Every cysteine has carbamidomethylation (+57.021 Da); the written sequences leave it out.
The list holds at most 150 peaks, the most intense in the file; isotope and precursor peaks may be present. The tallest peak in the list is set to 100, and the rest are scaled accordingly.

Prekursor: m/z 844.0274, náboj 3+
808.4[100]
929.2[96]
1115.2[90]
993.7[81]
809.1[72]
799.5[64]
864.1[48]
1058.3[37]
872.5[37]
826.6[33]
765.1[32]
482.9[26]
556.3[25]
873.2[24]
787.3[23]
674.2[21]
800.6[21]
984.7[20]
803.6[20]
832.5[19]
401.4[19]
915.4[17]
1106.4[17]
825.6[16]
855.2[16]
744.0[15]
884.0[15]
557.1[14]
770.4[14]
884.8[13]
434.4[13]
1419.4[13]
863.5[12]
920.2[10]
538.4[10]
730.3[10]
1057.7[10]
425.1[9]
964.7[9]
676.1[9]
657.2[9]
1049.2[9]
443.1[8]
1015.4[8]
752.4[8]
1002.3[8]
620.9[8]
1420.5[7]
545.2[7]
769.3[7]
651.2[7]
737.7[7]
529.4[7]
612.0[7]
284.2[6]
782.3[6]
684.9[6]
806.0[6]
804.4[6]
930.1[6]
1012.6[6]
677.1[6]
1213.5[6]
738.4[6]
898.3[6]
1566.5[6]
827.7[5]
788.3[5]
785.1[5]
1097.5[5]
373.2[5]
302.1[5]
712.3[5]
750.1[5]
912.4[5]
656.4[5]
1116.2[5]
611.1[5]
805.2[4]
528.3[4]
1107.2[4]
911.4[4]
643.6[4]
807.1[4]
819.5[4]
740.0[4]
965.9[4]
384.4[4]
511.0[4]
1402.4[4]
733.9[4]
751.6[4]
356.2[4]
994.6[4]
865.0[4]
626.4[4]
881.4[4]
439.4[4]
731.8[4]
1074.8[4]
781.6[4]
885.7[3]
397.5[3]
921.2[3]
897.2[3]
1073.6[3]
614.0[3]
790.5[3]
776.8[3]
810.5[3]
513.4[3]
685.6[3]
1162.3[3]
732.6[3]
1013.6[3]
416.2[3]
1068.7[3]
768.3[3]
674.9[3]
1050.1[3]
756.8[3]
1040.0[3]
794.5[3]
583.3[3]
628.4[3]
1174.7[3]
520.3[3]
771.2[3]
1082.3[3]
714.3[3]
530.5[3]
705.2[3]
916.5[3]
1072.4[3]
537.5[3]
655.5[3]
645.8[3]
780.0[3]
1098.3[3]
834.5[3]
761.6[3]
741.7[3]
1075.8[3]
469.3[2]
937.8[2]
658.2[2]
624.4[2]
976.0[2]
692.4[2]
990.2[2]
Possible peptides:
#1 DWNEELQSCQEFPHSNPQER, probability 99%
Elemental formula: C106H152N32O39S | Share of listed intensity explained: 49% | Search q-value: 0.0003 | Precursor neutral mass: 2529.060 Da | Residues the ladder does not order: D1-W2, C9-E11, S15-R20
Explained peaks:
  730.3 y6
  434.4 y7++
  964.7 y8
  482.9 y8++
  556.3 y9++
  765.1 y12++
  808.4 y13++
  872.5 y14++
  929.2 y15++
  993.7 y16++
  1058.3 y17++
  1115.2 y18++
  744.0 y18+++
  302.1 b2
  416.2 b3
  545.2 b4
  674.2 b5
  787.3 b6
  915.4 b7
  1002.3 b8
  1419.4 b11
  1566.5 b12
  832.5 b13++
  799.5 y13-H2O++
  863.5 y14-H2O++
  770.4 b6-NH3
  788.3 b6 isotope
  916.5 b7 isotope
  1420.5 b11 isotope

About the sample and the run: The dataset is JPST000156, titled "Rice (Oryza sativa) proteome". Sample from Oryza sativa. Digest: trypsin. Instrument | LTQ Orbitrap. Fragment m/z values are accurate only to about 0.5.